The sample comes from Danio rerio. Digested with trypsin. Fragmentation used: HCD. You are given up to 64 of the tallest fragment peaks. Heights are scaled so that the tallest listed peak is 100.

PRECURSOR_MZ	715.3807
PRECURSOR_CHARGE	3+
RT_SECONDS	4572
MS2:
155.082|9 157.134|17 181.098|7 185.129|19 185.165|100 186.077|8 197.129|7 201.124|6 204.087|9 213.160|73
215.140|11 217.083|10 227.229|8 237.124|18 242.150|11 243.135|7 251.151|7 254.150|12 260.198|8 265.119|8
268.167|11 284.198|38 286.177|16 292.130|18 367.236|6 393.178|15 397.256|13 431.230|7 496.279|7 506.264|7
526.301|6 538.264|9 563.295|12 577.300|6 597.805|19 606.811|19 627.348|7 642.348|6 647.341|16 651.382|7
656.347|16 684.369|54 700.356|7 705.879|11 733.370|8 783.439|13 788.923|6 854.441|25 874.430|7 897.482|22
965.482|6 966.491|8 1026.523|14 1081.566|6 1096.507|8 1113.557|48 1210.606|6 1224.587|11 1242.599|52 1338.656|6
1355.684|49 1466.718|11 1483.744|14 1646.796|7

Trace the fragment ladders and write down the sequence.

The precursor appears at m/z 715.3807 with charge 3+; its neutral mass is 2143.120 Da.

Series: y; read from: C-terminus; start: water plus a proton (19.018):
y2 260.198: +241.180 = a gap that could be K + L/I
y3 397.256: +137.058 = H
y4 526.301: +129.045 = E
y5 627.348: +101.047 = T
y6 684.369: +57.021 = G
y7 783.439: +99.070 = V
y8 897.482: +114.043 = N
y9 1026.523: +129.041 = E
y10 1113.557: +87.034 = S
y11 1242.599: +129.042 = E
y12 1355.684: +113.085 = L/I
y13 1483.744: +128.060 = Q
y14 1646.796: +163.052 = Y
Subtract the last y ion from the whole peptide (MH+): 497.33 = an open gap

In the b series, reading runs from the N-terminus and begins at a proton (1.007):
b2 213.160: +212.153 = a gap that could be L/I + V
b3 284.198: +71.038 = A

b 284.198 plus y 1646.796 differs from the neutral mass plus two protons by 214.14 = a gap that could be L/I + T

What the steps support is [212.153 Da]A[214.14 Da]YQLESENVGTEH[241.180 Da]; they leave the rest open. I and L are not distinguished.

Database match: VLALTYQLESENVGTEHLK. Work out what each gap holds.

The gap of 212.153 is VL, calculated 212.152.
The gap of 214.14 is LT, calculated 214.132.
The gap of 241.180 is LK, calculated 241.179.
The whole peptide comes to 2143.116 Da, against 2143.120 measured.

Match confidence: 0.99
Ions assigned: {"185.17": "a2", "213.16": "b2", "684.37": "y6", "1242.60": "y11", "1355.68": "y12", "1113.56": "y10", "284.20": "b3", "897.48": "y8", "185.13": "internal-LA", "237.12": "internal-TY-CO", "292.13": "internal-YQ", "157.13": "internal-LA-CO", "286.18": "internal-ALT", "393.18": "internal-TYQ", "1026.52": "y9", "1483.74": "y13", "397.26": "y3", "783.44": "y7", "1466.72": "y13-NH3", "215.14": "internal-LT", "268.17": "internal-ALT-H2O", "242.15": "internal-QL", "1224.59": "y11-H2O", "217.08": "internal-ES", "260.20": "y2", "265.12": "internal-TY", "966.49": "y17²⁺", "733.37": "y13-H2O²⁺", "627.35": "y5", "874.43": "y15²⁺", "197.13": "internal-LT-H2O", "506.26": "internal-LTYQ", "1646.80": "y14", "243.14": "internal-LE", "251.15": "internal-HL", "1338.66": "y12-NH3", "526.30": "y4"}